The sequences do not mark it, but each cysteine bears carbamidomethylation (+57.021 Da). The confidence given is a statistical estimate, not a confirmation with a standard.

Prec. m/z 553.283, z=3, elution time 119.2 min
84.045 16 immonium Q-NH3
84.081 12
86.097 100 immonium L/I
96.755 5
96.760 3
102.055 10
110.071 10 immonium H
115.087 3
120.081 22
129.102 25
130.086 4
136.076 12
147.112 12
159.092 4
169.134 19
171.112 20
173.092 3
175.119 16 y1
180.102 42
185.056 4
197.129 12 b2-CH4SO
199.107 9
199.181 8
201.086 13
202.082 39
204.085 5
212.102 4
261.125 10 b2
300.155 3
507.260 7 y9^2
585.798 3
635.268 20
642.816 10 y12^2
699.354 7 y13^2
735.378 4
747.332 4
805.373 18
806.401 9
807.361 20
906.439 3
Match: LM[Oxidation]LDGVGSTHTNQLR [0.90]
Cleavages seen: 4 of 14
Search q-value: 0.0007

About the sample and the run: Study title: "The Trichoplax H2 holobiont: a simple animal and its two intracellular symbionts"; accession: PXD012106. Sample: Trichoplax sp. H2. Recorded for this sample: material: whole animals. Proteins were proteolysed with trypsin. The fragmentation method was HCD, and the measurements were made on Q Exactive.